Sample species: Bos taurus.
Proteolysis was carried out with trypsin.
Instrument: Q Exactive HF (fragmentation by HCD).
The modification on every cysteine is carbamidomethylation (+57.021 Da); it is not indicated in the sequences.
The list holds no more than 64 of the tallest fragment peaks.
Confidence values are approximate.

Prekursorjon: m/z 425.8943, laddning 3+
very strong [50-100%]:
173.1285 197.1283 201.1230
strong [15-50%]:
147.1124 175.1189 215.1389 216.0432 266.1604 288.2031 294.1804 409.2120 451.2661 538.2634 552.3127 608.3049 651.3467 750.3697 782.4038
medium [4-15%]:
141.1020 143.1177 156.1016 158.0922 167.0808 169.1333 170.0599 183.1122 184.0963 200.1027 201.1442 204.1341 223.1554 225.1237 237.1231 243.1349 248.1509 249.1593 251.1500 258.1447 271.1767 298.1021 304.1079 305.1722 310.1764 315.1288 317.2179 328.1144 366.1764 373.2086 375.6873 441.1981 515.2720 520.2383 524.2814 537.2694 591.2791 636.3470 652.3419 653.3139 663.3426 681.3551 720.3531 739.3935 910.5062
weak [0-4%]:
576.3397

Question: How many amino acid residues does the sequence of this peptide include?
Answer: Residue count: 10.

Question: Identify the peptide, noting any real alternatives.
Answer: DLHKTETYLR
How sure: very high

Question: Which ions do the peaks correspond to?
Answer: 158.0922 -> y1-NH3, 175.1189 -> y1, 201.1230 -> a2, 271.1767 -> y2-NH3, 288.2031 -> y2, 366.1764 -> b3, 451.2661 -> y3, 515.2720 -> y8-H2O++, 524.2814 -> y8++, 552.3127 -> y4, 663.3426 -> y5-H2O, 681.3551 -> y5, 782.4038 -> y6, 910.5062 -> y7

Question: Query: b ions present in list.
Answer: b3.

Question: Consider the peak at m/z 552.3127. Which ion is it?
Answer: m/z 552.3127 is y4: the last 4 residues (TYLR), charge 1+.

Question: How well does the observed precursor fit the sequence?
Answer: The calculated m/z equals 425.8946; accordingly, the error equals -0.6 ppm.

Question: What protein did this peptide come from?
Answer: Somatotropin (GH1, P01246), residues 194 to 203 (not unique: other genes encoding it, 6).